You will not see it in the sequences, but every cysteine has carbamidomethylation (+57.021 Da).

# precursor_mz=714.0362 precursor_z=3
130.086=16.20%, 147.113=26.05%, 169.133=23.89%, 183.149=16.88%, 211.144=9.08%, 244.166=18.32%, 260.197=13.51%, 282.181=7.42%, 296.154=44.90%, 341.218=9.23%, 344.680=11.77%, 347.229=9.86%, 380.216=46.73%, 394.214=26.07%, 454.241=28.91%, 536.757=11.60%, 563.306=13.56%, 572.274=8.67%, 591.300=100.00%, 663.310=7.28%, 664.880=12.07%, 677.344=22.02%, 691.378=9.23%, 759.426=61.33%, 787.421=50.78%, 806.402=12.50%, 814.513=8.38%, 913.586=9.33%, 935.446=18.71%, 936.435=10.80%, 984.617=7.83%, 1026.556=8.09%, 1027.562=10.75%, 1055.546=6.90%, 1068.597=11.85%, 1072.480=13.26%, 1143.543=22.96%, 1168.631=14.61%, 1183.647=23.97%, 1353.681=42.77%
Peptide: unidentified

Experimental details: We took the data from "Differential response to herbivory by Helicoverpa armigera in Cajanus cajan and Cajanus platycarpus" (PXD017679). The sample was prepared from Cajanus cajan. Experimental condition: material: leaf. Digestion enzyme: trypsin. MS/MS acquired on Q Exactive HF.